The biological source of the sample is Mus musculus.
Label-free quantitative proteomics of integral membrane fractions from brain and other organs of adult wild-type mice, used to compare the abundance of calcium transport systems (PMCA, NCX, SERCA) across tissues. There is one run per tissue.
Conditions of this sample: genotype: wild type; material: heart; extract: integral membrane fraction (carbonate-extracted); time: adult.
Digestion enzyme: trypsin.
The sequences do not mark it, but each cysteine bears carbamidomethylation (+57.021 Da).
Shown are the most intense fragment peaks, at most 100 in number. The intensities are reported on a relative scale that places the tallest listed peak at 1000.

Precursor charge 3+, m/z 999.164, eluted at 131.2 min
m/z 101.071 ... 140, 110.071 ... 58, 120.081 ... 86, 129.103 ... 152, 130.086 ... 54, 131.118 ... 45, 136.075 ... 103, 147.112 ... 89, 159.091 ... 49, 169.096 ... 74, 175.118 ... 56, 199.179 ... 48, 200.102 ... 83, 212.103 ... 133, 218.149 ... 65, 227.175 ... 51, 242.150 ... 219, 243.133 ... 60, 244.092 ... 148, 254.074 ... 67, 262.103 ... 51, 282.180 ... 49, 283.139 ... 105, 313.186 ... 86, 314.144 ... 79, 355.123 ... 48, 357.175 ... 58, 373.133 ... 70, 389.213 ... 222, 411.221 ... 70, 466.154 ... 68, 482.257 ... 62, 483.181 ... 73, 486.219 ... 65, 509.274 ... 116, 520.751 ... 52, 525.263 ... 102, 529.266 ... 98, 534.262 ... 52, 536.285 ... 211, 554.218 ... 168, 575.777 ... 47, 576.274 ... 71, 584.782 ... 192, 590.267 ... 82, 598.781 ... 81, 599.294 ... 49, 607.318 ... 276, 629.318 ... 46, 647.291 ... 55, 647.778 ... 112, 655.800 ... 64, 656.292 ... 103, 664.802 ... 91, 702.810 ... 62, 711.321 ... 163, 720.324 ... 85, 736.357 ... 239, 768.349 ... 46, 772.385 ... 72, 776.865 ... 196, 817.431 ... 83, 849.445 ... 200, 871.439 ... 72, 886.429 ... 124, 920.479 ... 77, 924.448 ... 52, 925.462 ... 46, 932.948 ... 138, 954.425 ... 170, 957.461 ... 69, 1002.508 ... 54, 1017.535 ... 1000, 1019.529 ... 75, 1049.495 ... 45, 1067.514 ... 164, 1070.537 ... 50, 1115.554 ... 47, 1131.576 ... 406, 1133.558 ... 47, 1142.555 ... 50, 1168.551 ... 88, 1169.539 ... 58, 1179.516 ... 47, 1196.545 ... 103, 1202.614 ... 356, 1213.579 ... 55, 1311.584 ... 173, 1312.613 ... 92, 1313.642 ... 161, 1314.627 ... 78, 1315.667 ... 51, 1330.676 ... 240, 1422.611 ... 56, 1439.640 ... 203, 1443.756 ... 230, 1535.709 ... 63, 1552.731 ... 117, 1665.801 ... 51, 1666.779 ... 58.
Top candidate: unassigned
Measured neutral mass: 2994.470 Da